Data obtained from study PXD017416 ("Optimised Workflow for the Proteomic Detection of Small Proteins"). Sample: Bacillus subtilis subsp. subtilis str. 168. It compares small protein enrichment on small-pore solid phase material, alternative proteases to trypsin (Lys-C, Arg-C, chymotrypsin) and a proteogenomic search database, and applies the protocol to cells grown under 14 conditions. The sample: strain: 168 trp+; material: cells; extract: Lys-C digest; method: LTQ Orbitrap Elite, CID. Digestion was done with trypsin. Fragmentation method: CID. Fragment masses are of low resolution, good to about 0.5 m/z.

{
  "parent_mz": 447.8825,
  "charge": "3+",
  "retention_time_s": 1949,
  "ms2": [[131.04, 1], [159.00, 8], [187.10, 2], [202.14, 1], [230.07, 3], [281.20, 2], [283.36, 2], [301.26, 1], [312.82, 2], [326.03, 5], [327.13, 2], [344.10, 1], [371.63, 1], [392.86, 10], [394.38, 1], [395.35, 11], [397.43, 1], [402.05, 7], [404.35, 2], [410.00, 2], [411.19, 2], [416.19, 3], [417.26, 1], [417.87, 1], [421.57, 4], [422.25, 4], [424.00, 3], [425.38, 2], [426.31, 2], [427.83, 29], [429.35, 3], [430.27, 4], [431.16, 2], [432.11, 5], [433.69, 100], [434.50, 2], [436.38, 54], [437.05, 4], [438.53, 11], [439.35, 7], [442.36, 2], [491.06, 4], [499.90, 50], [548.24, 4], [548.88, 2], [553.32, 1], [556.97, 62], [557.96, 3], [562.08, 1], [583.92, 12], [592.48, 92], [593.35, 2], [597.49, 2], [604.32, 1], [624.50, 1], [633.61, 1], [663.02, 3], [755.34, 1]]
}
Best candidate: (carb)-DANDVC(cam)AHIRK
Posterior probability: 0.75
Other contenders: none
Marked peaks: 592.48: y10++ | 556.97: y9++ | 499.90: y8++ | 395.35: b7++ or y10+++ | 392.86: y6++ | 159.00: b1 | 326.03: b3-H2O | 230.07: b2 | 416.19: y3 | 312.82: y5++